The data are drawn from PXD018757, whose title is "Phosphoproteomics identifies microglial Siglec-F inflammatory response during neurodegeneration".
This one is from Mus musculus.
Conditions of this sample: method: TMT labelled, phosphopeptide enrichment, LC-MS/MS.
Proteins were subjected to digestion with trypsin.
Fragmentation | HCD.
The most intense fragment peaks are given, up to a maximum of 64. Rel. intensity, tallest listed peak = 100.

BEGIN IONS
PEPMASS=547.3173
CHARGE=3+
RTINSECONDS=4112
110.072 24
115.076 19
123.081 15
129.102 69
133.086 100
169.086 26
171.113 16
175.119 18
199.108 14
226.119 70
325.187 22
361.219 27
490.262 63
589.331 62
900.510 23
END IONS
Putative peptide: KVPQVSTPTLVEVSR
P(correct): 90%
Also possible: n/a
Chemical formula: C72H126N20O23; Calculated mass: 1638.9305 Da; Precursor error: -0.2 ppm; Explained intensity: 38%; Backbone bonds with an ion: 5 of 14; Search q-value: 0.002; Order not shown by the fragments: K1-T7, P8-L10, V13-S14
Peak identities: 490.26: y4, 589.33: y5, 361.22: y3, 900.51: y8, 325.19: VPQ internal, 175.12: y1